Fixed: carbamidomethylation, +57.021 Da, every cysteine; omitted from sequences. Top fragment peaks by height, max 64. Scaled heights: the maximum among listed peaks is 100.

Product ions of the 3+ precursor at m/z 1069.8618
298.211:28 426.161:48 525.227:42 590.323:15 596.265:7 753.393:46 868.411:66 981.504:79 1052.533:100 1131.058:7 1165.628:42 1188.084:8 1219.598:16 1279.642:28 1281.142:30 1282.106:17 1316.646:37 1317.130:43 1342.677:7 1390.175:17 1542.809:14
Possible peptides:
1. LDLSFAWDNRPAAAGDDLNLALDYASVSAR (0.90)
PTMs: none | Chemical formula: C141H215N39O47 | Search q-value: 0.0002 | Source protein: 7,8-dihydroneopterin aldolase (folB, Q88QU4) | Observed mass: 3206.564 Da | Order not fixed by the main ion series: L1-S4, D8-L18, A25-R30
Peak labels:
298.211 28 internal-LAL
426.161 48 ?
525.227 42 ?
590.323 15 y6
596.265 7 ?
753.393 46 y7
868.411 66 y8
981.504 79 y9
1052.533 100 y10
1131.058 7 ?
1165.628 42 y11
1188.084 8 y23(2+)
1219.598 16 b23-NH3(2+)
1279.642 28 y12
1281.142 30 y24(2+)
1282.106 17 ?
1316.646 37 y25(2+)
1317.130 43 ?
1342.677 7 ?
1390.175 17 y26(2+)
1542.809 14 ?

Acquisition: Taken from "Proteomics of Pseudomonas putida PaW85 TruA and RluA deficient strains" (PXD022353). Organism: Pseudomonas putida KT2440. Digestion was done with trypsin. The instrument used was LTQ Orbitrap XL.